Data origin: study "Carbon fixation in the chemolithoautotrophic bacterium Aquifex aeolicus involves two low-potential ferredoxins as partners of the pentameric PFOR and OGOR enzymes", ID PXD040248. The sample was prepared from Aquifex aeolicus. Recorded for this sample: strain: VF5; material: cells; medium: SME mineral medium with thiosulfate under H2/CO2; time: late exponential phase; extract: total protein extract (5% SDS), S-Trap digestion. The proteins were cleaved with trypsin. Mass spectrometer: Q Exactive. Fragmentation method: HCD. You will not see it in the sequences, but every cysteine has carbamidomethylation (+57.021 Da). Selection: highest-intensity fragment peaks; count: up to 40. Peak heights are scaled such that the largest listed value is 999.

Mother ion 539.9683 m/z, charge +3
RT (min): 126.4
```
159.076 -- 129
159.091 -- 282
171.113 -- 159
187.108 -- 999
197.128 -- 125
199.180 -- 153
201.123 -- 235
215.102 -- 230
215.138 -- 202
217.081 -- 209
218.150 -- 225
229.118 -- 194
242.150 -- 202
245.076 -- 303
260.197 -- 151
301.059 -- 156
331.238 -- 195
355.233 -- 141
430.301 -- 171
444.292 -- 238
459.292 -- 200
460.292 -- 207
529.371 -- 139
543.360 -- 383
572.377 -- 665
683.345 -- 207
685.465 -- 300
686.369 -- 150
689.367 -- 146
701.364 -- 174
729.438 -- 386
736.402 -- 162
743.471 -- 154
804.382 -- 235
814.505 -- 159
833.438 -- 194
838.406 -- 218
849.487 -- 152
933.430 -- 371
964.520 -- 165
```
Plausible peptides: {"KFALNDDEILQLAK": "confident, 99%"}
Elemental formula: C73H120N18O23
Calculated mass: 1616.8774 Da
Error: +3.5 ppm
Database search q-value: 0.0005
From protein: Phosphoenolpyruvate synthase (ppsA, O67899)
Location: 290-303
Species: Aquifex aeolicus
Peak assignments:
- y2, 218.150
- y3, 331.238
- y4, 459.292
- y5, 572.377
- y6, 685.465
- y7, 814.505
- b4, 460.292
- b6, 689.367
- b7, 804.382
- b8, 933.430
- b13 2+, 736.402
- y2-NH3, 201.123
- internal-ILQ, 355.233